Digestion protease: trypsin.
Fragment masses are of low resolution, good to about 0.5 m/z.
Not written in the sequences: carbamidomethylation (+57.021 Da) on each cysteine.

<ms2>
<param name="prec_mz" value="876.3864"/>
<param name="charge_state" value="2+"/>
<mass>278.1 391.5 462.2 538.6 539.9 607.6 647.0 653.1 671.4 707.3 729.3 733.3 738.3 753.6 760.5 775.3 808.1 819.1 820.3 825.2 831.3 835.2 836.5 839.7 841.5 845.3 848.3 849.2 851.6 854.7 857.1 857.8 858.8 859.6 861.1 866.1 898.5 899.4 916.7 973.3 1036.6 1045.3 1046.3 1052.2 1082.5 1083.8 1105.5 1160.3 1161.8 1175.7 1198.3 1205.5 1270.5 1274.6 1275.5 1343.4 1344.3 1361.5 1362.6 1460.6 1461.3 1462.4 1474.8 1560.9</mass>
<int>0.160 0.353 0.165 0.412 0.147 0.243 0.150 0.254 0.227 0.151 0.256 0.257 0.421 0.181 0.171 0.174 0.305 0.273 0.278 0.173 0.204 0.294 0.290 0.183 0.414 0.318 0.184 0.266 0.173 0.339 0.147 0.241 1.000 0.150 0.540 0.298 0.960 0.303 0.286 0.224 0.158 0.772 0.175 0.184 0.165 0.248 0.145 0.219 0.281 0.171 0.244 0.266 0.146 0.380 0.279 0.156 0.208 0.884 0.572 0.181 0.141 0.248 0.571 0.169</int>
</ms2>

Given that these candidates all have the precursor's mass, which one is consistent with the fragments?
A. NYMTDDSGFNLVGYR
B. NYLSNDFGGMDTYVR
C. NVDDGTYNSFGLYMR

Answer: B
Ion matches (b and y): 6 for A, 15 for B and 1 for C.

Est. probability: 0.99
Matched peaks:
278.1	b2
391.5	b3
538.6	y4
707.3	b6
738.3	y13++
841.5	y7
898.5	y8
899.4	y8 13C
1045.3	y9
1046.3	y9 13C
1082.5	b10-NH3
1274.6	y11
1275.5	y11 13C
1361.5	y12
1362.6	y12 13C
1460.6	b13-H2O
1474.8	y13